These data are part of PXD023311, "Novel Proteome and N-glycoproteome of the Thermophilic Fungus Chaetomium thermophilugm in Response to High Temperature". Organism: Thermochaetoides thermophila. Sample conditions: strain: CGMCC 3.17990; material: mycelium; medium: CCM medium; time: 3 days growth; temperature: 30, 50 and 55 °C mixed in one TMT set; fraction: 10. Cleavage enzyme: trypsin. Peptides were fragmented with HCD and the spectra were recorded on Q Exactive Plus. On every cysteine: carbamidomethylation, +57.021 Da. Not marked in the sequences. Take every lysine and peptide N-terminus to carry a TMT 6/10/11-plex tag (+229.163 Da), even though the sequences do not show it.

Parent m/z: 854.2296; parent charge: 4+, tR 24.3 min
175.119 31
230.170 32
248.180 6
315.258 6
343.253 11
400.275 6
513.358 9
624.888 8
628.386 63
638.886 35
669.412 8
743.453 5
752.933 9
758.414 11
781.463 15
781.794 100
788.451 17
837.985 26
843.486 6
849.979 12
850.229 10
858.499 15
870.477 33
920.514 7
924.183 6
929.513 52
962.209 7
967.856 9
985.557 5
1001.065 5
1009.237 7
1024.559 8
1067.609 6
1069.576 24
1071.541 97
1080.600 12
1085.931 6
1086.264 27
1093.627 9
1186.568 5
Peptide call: IGIN[Deamidated]YQKPMAVPVKDPSEGGLAAVDR - confident, 99%
PTMs: deamidation on N4 | Elemental formula: C144[13C]12H256N35[15N]3O44S | Monoisotopic mass: 3412.8997 Da | Share of listed intensity explained: 84% | Protein match: Tubulin alpha chain (CTHT_0073290, G0SHT4) | Location: 354-379 | Species: Chaetomium thermophilum
Peak labels:
* 175.119 = y(1)
* 758.414 = y(8)
* 1071.541 = y(11)
* 1186.568 = y(12)
* 870.477 = y(15)++
* 1069.576 = y(19)++
* 929.513 = y(22)+++
* 967.856 = y(23)+++
* 1024.559 = y(25)+++
* 343.253 = b(1)
* 400.275 = b(2)
* 513.358 = b(3)
* 628.386 = b(4)
* 638.886 = b(7)++
* 752.933 = b(9)++
* 788.451 = b(10)++
* 837.985 = b(11)++
* 743.453 = b(14)+++
* 781.794 = b(15)+++
* 924.183 = b(20)+++
* 985.557 = b(22)+++
* 1009.237 = b(23)+++
* 1080.600 = b(25)+++
* 315.258 = a(1)
* 849.979 = prec-NH3++++
* 669.412 = internal PVKD
* 230.170 = cleaved tag
* 850.229 = prec-NH3++++ isotope